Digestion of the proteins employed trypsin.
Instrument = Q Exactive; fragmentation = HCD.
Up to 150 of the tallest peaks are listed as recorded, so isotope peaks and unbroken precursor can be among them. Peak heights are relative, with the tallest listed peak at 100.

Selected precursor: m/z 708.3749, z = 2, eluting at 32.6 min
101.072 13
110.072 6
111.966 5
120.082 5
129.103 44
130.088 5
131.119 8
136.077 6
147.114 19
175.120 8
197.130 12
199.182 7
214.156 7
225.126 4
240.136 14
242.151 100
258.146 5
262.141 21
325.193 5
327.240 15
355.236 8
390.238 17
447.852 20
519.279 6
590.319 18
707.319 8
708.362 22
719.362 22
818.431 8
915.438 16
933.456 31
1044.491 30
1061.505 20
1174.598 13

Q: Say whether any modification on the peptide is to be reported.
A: Yes, modified as follows: formylation on S6.

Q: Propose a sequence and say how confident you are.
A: AGLLQS[+27.9949]VEAEKDK (90%)

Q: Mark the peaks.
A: a2 (101.072), y1-H2O (129.103), y1-NH3 (130.088), y1 (147.114), a3 (214.156), internal EK-H2O (240.136), b3 (242.151), internal EK (258.146), y2 (262.141), a4 (327.240), b4 (355.236), y3 (390.238), y4 (519.279), y5 (590.319), y6 (719.362), y7 (818.431), y8-H2O (915.438), y8 (933.456), y9-NH3 (1044.491), y9 (1061.505), y10 (1174.598)

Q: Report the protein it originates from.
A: Calcium-binding and coiled-coil domain-containing protein 1 (CALCOCO1, Q9P1Z2), residues 413 to 425.

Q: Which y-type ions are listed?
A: y1, y2, y3, y4, y5, y6, y7, y8, y9 and y10.

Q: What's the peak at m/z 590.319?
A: You are looking at y5 at m/z 590.319, which corresponds to the last 5 residues (AEKDK), charge 1+.

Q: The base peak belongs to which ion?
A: m/z: 242.151 | Ion: b3 | Description: the first 3 residues (AGL), charge 1+